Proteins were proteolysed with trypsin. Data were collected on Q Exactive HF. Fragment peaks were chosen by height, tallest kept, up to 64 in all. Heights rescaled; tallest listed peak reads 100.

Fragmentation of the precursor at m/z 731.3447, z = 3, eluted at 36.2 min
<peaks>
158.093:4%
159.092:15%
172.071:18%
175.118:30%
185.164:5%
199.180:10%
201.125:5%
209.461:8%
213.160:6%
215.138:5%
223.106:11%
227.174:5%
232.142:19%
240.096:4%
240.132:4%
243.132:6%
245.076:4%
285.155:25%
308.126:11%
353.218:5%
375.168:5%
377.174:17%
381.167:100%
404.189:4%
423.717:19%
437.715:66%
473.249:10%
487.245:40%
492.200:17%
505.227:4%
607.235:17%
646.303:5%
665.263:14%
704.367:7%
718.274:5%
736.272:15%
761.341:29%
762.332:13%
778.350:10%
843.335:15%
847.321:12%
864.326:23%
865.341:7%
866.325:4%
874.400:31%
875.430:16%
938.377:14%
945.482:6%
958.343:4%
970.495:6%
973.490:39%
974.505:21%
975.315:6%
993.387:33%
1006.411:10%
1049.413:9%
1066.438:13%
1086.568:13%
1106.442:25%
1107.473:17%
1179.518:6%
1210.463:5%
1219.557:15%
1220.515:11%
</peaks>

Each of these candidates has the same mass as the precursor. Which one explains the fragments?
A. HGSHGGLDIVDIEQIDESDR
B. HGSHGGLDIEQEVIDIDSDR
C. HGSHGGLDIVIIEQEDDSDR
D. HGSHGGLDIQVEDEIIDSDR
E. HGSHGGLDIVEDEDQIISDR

Option C, HGSHGGLDIVIIEQEDDSDR. Compare the matched b and y ions: 10 for A, 8 for B, 17 for C, 8 for D and 11 for E.

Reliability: 99%
Ions assigned: 158.09 y1-NH3 | 175.12 y1 | 185.16 int. IV-CO | 199.18 int. II-CO | 213.16 int. IV | 215.14 int. IE-CO | 227.17 int. II | 243.13 int. IE | 245.08 int. ED | 377.17 y3 | 381.17 b8²⁺ | 437.72 b9²⁺ | 487.25 b10²⁺ | 492.20 y4 | 607.24 y5 | 646.30 b7 | 718.27 y6-H2O | 736.27 y6 | 761.34 b8 | 847.32 y7-NH3 | 864.33 y7 | 874.40 b9 | 945.48 a10 | 973.49 b10 | 993.39 y8 | 1086.57 b11 | 1106.44 y9 | 1219.56 y10